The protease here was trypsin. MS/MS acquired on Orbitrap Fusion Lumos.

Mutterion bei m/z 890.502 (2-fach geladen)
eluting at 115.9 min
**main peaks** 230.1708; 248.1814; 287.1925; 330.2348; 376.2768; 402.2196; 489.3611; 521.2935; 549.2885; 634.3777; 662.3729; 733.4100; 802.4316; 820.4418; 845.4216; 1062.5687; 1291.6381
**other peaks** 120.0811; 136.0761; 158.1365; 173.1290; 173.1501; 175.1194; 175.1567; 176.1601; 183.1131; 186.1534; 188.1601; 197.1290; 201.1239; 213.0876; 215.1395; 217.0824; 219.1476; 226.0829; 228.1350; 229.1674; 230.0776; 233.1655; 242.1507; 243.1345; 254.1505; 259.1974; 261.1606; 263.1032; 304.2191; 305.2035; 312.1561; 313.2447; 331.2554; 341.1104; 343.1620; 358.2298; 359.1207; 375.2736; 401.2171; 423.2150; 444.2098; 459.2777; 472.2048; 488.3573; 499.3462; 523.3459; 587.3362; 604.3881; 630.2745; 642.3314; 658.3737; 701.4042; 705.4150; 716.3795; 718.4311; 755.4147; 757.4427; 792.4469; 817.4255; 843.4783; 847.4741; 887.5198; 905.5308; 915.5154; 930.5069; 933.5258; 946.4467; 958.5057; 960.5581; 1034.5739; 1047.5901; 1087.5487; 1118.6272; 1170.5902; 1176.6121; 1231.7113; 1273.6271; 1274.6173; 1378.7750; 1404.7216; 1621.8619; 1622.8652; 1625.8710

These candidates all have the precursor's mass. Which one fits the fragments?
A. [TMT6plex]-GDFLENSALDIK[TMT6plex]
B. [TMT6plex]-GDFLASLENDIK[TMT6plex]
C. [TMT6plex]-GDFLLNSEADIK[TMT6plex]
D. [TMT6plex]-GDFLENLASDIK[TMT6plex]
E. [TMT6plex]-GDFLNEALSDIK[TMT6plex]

B: [TMT6plex]-GDFLASLENDIK[TMT6plex]. For the b and y ions, the match counts are 13 for A, 21 for B, 13 for C, 13 for D and 13 for E.

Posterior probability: 0.99
Peak identities: 120.0811 is immonium F; 173.1290 is SL-CO internal; 183.1131 is SL-H2O internal; 201.1239 is SL internal; 215.1395 is LE-CO internal; 230.0776 is ND internal; 230.1708 is cleaved tag; 233.1655 is FL-CO internal; 243.1345 is LE internal; 259.1974 is a1; 261.1606 is FL internal; 263.1032 is DF internal; 287.1925 is b1; 341.1104 is END-H2O internal; 343.1620 is NDI internal; 359.1207 is END internal; 376.2768 is y1; 402.2196 is b2; 444.2098 is SLEN internal; 472.2048 is LEND internal; 489.3611 is y2; 521.2935 is a3; 549.2885 is b3; 604.3881 is y3; 634.3777 is a4; 662.3729 is b4; 701.4042 is y4-NH3; 705.4150 is a5; 718.4311 is y4; 733.4100 is b5; 792.4469 is a6; 802.4316 is b6-H2O; 820.4418 is b6; 847.4741 is y5; 905.5308 is a7; 915.5154 is b7-H2O; 933.5258 is b7; 960.5581 is y6; 1034.5739 is a8; 1047.5901 is y7; 1062.5687 is b8; 1118.6272 is y8; 1176.6121 is b9; 1231.7113 is y9; 1273.6271 is b10-H2O; 1274.6173 is b10-NH3; 1291.6381 is b10; 1378.7750 is y10; 1404.7216 is b11